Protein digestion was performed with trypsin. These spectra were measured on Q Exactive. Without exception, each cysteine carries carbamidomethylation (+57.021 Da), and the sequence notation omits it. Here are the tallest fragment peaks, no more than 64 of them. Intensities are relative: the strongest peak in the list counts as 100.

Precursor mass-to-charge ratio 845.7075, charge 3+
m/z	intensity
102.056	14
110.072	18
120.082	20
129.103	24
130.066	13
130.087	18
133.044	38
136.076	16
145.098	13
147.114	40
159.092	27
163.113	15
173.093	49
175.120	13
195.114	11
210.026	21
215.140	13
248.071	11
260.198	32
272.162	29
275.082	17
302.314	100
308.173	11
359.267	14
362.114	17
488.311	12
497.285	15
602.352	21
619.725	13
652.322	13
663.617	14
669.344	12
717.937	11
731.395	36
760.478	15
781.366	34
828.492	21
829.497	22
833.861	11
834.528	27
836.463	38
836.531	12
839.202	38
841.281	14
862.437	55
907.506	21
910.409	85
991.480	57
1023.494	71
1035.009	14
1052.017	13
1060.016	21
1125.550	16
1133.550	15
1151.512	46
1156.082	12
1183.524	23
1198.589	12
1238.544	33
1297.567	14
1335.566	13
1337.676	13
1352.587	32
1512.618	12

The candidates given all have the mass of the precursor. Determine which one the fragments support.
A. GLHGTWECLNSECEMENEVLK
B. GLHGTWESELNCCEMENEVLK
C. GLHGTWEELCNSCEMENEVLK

Answer: C

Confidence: 0.99
Labelled peaks:
| m/z | ion |
|---|---|
| 102.056 | imm. E |
| 110.072 | imm. H |
| 129.103 | y1-18 |
| 130.087 | y1-17 |
| 133.044 | imm. C(cam) |
| 147.114 | y1 |
| 159.092 | imm. W |
| 248.071 | int SC |
| 260.198 | y2 |
| 275.082 | int CN |
| 308.173 | b3 |
| 359.267 | y3 |
| 362.114 | int CNS |
| 488.311 | y4 |
| 602.352 | y5 |
| 652.322 | b6 |
| 731.395 | y6 |
| 781.366 | b7 |
| 862.437 | y7 |
| 910.409 | b8 |
| 991.480 | y8 |
| 1023.494 | b9 |
| 1151.512 | y9 |
| 1183.524 | b10 |
| 1238.544 | y10 |
| 1297.567 | b11 |
| 1335.566 | y11-17 |
| 1352.587 | y11 |
| 1512.618 | y12 |